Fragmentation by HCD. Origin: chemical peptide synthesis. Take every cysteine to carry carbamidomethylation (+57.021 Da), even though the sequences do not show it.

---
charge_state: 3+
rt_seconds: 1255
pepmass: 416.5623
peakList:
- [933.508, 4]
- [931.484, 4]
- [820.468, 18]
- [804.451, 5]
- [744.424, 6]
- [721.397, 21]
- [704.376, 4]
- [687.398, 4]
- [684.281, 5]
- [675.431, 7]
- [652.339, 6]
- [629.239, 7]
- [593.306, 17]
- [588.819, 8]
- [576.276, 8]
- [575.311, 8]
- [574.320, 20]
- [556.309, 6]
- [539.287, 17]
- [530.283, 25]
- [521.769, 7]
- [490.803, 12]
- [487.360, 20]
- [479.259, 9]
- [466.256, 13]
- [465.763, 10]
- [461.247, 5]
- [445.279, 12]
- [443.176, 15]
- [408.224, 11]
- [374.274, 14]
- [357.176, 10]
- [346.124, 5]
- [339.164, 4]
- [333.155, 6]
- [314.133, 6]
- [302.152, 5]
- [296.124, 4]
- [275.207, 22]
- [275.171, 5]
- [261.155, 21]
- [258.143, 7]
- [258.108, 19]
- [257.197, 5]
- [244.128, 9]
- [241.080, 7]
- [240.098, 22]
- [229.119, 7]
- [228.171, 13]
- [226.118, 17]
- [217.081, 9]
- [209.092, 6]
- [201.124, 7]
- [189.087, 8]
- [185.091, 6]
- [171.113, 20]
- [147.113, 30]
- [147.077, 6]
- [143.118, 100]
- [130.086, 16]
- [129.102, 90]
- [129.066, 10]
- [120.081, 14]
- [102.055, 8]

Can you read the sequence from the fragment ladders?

The precursor's neutral mass is 1246.665 Da, given m/z 416.5623 and charge 3+.

y-ion series, C-terminus onward, starting at 19.018 (water plus a proton):
y1 147.113: +128.095 = K
y2 261.155: +114.042 = N
y3 408.224: +147.069 = F
y4 479.259: +71.035 = A
y5 593.306: +114.047 = N
y6 721.397: +128.091 = K
y7 820.468: +99.071 = V
Spacing between the final y ion and MH+: 427.20 = an open gap

Reading, N- to C-terminus: <427.20>VKNAFNK (unresolved stretches are given as masses).

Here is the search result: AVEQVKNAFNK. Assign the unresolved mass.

427.20: AVEQ, 427.207 by calculation
Whole peptide: calculated 1246.667 Da, measured 1246.665.

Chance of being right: 0.99
Peak labels: y1 (147.113), y2 (261.155), y3 (408.224), y4 (479.259), y5 (593.306), y6 (721.397), y7 (820.468), y9(2+) (539.287), y10(2+) (588.819), b2 (171.113), y1-H2O (129.102), y1-NH3 (130.086), y2-NH3 (244.128), y4-H2O (461.247), y5-NH3 (576.276), y6-NH3 (704.376), y8-NH3(2+) (466.256), y9-H2O(2+) (530.283), a2 (143.118), int(VE-CO) (201.124), int(VK) (228.171), int(VE) (229.119), int(EQ-H2O) (240.098), int(EQ) (258.108), int(NAF) (333.155), int(VEQ-H2O) (339.164), int(VEQ) (357.176), imm E (102.055), imm F (120.081)